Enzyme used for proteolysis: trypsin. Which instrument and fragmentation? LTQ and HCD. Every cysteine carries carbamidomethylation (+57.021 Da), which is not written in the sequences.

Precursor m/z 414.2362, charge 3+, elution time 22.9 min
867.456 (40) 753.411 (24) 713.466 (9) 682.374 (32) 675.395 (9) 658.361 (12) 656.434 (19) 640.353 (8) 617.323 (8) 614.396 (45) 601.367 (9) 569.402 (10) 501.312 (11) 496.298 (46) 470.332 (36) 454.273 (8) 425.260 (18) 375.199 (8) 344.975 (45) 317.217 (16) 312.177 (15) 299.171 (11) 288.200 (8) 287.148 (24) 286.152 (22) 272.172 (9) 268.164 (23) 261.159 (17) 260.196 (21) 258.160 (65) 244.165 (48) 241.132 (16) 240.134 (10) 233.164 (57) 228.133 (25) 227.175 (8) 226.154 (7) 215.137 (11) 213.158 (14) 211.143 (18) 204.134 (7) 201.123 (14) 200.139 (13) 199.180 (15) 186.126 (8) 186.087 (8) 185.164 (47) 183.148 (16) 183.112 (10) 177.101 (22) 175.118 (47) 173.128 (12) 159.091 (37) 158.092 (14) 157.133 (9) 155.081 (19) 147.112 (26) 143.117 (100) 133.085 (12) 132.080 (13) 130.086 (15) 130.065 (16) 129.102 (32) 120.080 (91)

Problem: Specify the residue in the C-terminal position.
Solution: Arginine [R].

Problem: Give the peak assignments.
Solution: 120.080 -> imm F, 158.092 -> y1-NH3, 159.091 -> imm W, 175.118 -> y1, 233.164 -> a2, 261.159 -> b2, 299.171 -> int. INA, 312.177 -> y2, 375.199 -> int. FIN, 425.260 -> y3, 496.298 -> y4, 682.374 -> y5, 753.411 -> y6, 867.456 -> y7

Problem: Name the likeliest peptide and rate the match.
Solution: IFINAWAIHR, 0.99

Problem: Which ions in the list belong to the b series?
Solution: b2.

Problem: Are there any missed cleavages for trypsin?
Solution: It has none.